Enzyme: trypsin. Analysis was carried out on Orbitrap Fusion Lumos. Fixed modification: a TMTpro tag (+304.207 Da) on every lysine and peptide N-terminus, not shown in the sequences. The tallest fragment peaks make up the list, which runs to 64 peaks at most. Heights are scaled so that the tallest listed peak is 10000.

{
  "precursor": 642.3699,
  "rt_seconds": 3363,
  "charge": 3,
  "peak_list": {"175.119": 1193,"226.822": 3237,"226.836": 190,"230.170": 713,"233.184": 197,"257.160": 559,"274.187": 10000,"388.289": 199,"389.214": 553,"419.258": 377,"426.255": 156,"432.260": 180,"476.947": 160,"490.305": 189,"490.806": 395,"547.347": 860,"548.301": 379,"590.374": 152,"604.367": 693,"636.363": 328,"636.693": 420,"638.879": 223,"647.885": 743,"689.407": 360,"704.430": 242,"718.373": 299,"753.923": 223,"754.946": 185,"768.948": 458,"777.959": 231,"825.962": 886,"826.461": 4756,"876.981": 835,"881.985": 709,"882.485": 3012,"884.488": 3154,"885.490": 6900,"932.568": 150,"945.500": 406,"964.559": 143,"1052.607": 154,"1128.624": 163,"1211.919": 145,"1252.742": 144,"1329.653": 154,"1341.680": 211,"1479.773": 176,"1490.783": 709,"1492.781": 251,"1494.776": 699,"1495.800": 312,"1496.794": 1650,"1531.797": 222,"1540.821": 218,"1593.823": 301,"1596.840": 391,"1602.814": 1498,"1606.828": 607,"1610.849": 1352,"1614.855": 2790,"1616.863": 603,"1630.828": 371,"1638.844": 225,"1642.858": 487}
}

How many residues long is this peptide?
11 residues.

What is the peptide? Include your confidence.
NEKLNSLEDVR - 0.99

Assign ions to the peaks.
175.119 y1+; 257.160 y2-NH3+; 274.187 y2+; 389.214 y3+; 419.258 b1+; 490.806 b3++; 547.347 b4++; 548.301 b2+; 604.367 b5++; 636.363 precursor-H2O+++; 636.693 precursor-NH3+++; 638.879 b6-H2O++; 647.885 b6++; 689.407 y9++; 704.430 b7++; 718.373 y6+; 753.923 y10++; 768.948 b8++; 826.461 b9++; 945.500 y8+

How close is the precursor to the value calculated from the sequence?
theoretical_mz=642.3698; error=+0.2 ppm.

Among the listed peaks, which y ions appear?
y1, y2, y3, y6, y8, y9 and y10.

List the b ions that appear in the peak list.
b1, b2, b3, b4, b5, b6, b7, b8 and b9.

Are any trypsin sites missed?
Yes, 1; the enzyme did not cut after K3.